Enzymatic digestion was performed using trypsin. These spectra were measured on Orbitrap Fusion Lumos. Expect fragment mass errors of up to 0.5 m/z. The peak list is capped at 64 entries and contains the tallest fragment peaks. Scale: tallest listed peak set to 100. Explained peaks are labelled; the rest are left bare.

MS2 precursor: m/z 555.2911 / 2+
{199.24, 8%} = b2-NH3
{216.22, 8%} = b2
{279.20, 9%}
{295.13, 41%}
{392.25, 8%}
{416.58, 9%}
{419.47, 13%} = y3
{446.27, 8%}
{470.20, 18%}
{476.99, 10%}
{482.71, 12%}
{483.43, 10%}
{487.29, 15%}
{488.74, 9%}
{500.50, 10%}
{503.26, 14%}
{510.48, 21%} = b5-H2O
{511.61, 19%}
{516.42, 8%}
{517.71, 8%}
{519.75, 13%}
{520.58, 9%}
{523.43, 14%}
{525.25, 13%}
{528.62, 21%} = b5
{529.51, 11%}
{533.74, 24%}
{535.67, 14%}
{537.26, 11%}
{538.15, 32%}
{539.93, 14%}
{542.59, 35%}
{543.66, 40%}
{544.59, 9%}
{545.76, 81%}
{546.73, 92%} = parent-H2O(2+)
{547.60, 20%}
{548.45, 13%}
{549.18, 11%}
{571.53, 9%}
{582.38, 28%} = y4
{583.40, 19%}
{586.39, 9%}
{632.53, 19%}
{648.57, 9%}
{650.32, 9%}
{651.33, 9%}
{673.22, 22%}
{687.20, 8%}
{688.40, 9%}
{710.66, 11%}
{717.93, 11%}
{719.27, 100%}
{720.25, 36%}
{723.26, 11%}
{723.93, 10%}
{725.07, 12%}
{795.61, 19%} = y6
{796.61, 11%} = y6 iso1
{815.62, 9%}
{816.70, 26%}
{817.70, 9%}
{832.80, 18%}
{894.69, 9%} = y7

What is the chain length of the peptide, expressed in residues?
Its length is 9 residues.

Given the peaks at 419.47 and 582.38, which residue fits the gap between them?
With a residue mass of 163.06, tyrosine (Y) matches the gap of 162.91.

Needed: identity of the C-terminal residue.
Arginine, i.e. R.

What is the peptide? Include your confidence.
TNVNVYFPR, 95%